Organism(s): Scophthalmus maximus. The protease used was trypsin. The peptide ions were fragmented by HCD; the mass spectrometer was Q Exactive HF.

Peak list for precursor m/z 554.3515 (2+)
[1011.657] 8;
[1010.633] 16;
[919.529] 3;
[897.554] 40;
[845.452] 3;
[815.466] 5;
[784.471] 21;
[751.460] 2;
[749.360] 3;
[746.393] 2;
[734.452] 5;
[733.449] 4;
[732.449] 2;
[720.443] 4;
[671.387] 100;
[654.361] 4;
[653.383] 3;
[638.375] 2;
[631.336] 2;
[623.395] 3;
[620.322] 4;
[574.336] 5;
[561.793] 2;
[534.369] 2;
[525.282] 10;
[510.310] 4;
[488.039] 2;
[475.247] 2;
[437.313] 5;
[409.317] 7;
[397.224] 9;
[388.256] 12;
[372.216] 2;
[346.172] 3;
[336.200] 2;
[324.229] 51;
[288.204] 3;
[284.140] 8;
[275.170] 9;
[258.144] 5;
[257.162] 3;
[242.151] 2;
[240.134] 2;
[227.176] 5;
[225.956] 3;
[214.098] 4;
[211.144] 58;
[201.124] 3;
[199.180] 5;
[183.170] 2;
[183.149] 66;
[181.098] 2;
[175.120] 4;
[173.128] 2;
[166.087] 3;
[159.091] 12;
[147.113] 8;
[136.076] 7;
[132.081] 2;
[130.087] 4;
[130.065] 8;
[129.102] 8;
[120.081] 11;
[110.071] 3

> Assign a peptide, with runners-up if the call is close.
PLLIPWLQK
Conf.: 99%
Other contenders: none in contention

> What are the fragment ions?
129.10 -> y1-H2O, 130.09 -> y1-NH3, 147.11 -> y1, 159.09 -> immonium W, 183.15 -> a2, 199.18 -> int. LL-CO, 211.14 -> b2, 227.18 -> int. LL, 242.15 -> int. LQ, 257.16 -> y2-H2O, 258.14 -> y2-NH3, 275.17 -> y2, 284.14 -> int. PW, 324.23 -> b3, 336.20 -> y5²⁺, 388.26 -> y3, 397.22 -> int. IPW, 409.32 -> a4, 437.31 -> b4, 510.31 -> int. LIPW, 525.28 -> int. PWLQ, 534.37 -> b5, 574.34 -> y4, 654.36 -> y5-NH3, 671.39 -> y5, 720.44 -> b6, 784.47 -> y6, 897.55 -> y7, 1010.63 -> y8

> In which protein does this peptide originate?
Interferon regulatory factor 3 (irf3, A0A2U9CM40), residues 6 to 14.

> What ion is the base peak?
m/z 671.387: y5, the last 5 residues (PWLQK), charge 1+.

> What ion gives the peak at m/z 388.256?
m/z 388.256 is assigned as y3, that is, the last 3 residues (LQK), charge 1+.

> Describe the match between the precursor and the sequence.
The calculated value is m/z 554.3499, and the resulting error is +2.9 ppm.